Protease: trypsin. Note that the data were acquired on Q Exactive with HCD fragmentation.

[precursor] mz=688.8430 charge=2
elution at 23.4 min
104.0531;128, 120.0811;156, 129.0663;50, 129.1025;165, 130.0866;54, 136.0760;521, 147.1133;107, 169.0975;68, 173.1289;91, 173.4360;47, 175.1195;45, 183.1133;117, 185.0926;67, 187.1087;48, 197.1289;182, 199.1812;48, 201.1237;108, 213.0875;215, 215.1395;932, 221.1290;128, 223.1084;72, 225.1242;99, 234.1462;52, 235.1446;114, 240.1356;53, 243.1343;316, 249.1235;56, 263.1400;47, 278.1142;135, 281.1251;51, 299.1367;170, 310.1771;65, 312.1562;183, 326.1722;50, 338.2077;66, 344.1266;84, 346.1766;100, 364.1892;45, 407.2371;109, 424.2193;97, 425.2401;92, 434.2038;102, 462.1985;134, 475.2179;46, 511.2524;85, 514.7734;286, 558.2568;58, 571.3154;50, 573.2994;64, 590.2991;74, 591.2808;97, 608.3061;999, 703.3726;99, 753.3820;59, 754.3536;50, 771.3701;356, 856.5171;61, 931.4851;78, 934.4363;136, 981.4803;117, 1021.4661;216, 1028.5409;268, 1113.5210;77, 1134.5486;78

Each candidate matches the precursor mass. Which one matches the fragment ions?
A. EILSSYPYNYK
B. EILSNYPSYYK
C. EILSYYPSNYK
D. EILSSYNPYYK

Final answer: C, EILSYYPSNYK.

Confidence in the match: very high
Peak assignments: 608.3061 y5; 215.1395 a2; 136.0760 immonium Y; 771.3701 y6; 243.1343 b2; 1021.4661 y8; 299.1367 internal PSN; 129.1025 y1-H2O; 934.4363 y7; 278.1142 internal NY; 462.1985 internal YPSN; 183.1133 internal LS-H2O; 201.1237 internal LS; 147.1133 y1; 346.1766 internal LSY-H2O; 225.1242 b2-H2O; 424.2193 y3; 591.2808 y5-NH3; 425.2401 b4-H2O; 173.1289 internal LS-CO; 511.2524 y4; 1134.5486 y9; 590.2991 y5-H2O; 185.0926 internal PS; 338.2077 b3-H2O; 310.1771 y2; 130.0866 y1-NH3; 281.1251 internal PSN-H2O; 364.1892 internal LSY